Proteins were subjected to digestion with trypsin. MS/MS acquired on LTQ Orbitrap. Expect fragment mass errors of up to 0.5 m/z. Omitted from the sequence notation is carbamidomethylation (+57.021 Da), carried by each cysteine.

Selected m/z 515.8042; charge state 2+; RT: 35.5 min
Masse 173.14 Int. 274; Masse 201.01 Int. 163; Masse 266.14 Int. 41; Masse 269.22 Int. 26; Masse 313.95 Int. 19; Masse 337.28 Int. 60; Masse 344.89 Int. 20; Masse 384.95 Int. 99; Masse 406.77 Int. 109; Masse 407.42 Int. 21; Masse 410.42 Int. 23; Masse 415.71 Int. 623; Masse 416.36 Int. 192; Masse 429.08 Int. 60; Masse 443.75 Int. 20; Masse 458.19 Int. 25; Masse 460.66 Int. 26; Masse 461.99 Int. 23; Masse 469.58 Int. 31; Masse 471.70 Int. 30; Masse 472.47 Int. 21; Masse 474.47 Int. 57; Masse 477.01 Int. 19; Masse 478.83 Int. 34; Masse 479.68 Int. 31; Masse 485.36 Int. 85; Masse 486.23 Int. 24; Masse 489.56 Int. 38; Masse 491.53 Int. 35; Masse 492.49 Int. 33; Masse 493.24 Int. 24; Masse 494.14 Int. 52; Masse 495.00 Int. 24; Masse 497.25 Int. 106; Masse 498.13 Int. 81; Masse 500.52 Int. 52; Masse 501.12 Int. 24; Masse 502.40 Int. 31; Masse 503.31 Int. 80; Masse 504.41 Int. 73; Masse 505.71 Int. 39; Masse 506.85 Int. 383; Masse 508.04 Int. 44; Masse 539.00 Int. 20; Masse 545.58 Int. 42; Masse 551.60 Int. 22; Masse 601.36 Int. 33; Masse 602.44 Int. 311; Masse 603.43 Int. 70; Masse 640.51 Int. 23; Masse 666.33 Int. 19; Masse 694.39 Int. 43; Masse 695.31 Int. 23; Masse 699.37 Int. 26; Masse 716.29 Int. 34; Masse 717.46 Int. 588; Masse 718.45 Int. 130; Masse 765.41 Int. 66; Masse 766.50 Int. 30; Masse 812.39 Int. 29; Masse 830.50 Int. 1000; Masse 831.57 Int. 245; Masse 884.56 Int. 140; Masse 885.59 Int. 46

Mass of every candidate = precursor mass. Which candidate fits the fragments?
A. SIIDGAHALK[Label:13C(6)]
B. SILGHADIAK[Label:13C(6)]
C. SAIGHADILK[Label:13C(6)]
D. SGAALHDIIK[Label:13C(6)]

The answer is A.

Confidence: confident
Ion assignments:
mz,ion
173.14,a2
201.01,b2
266.14,y2
337.28,y3
406.77,y8-H2O++
415.71,y8++
474.47,y4
506.85,parent-H2O++
602.44,y6
603.43,y6 iso1
694.39,b7
695.31,b7 iso1
699.37,y7-H2O
717.46,y7
718.45,y7 iso1
765.41,b8
766.50,b8 iso1
830.50,y8
831.57,y8 iso1